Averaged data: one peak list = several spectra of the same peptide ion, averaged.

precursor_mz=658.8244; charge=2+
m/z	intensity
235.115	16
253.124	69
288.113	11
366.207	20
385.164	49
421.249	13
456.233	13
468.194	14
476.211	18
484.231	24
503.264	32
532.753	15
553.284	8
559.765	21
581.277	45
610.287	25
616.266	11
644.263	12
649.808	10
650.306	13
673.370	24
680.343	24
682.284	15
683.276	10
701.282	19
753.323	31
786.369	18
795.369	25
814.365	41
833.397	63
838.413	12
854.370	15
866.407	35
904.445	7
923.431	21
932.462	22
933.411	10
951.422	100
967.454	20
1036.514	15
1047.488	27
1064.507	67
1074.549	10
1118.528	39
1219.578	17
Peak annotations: y2 253.124, y3 366.207, y4 503.264, y6 673.370, y7 833.397, y8 932.462, y9 1047.488, y10 1118.528, y10 2+ 559.765, y11 1219.578, y11 2+ 610.287, b4 385.164, b5 484.231, b6 644.263, b7 701.282, b8 814.365, b9 951.422, b9 2+ 476.211, b10 1064.507, b10 2+ 532.753, b11 2+ 581.277, y2-H2O 235.115, b7-H2O 683.276, b9-H2O 933.411, a5 456.233, a6 616.266, a8 786.369, a9 923.431, a10 1036.514, prec-H2O 2+ 649.808, prec-NH3 2+ 650.306, TAD internal 288.113, GIHI internal 421.249, C[Carbamidomethyl]GIH internal 468.194
Top candidate: PTADVC[Carbamidomethyl]GIHIPH - almost certain
PTMs: carbamidomethylation on C6; Chemical formula: C57H89N17O17S; Calculated monoisotopic mass: 1315.6343 Da; Share of listed intensity explained: 82%; Cleavages seen: 11 of 11

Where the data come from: Biological source: Zea mays. Spectra were acquired by CID fragmentation.